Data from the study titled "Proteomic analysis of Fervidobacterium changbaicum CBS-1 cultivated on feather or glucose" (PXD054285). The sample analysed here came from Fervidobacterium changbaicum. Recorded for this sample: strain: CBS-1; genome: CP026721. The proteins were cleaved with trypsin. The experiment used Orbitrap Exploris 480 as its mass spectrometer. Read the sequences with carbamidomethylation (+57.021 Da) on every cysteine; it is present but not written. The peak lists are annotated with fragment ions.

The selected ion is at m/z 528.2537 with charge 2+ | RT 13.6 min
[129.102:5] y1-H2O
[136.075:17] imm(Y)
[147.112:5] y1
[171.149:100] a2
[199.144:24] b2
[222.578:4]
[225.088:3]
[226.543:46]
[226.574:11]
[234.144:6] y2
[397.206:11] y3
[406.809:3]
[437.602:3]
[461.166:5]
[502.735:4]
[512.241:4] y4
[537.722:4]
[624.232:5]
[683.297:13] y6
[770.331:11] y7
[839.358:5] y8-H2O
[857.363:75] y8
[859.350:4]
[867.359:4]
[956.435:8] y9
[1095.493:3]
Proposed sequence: VVSSGNDYSK (prob. 99%)
Mods: none | Elemental formula: C44H70N12O18 | Precursor mass error: -0.2 ppm | Intensity explained: 75% | Cleavages seen: 8 of 9 | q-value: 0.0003 | Peptide ends: one end was not made by the enzyme | Order not fixed by the main ion series: G5-N6